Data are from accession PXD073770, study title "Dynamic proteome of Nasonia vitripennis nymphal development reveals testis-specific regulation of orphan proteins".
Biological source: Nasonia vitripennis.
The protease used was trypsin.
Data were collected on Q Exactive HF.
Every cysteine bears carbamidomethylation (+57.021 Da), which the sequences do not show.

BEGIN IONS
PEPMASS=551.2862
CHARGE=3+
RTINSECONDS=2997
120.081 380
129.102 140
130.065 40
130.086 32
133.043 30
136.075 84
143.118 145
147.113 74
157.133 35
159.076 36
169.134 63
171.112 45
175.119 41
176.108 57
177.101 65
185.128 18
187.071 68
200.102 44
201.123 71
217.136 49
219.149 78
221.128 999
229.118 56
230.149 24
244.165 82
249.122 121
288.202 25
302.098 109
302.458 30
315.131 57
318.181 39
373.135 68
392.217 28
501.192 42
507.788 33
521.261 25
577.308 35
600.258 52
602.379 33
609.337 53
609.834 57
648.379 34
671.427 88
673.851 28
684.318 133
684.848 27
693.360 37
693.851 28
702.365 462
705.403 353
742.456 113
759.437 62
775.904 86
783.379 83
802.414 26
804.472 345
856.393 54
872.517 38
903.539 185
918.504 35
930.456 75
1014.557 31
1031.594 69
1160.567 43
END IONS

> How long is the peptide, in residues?
Peptide length = 15 residues.

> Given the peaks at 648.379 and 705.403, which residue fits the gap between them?
The residue matching the gap of 57.024 is glycine (G), residue mass 57.021.

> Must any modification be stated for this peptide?
Negative.

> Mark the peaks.
imm. F 120.08 | y1-18 129.10 | y1-17 130.09 | y1 147.11 | int. GT 159.08 | int. GE 187.07 | int. AQ 200.10 | a2 221.13 | y2 244.17 | b2 249.12 | int. GED 302.10 | int. DAQ 315.13 | int. GEDA 373.14 | y9-17(2+) 507.79 | y11(2+) 609.34 | y11(2+) M+1 609.83 | y5 648.38 | y12(2+) 673.85 | y13-18(2+) 693.36 | y13-17(2+) 693.85 | y13(2+) 702.37 | y6 705.40 | y14(2+) 775.90 | y7 804.47 | y8 903.54 | y9-17 1014.56 | y9 1031.59

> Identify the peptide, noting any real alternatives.
TFGEDAQVVGTRFPK (prob. 99%)

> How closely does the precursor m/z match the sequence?
With a calculated m/z of 551.2861, the error comes to +0.1 ppm.

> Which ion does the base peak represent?
m/z 221.128: a2, the first 2 residues (TF), charge 1+, minus CO.

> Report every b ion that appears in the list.
b2.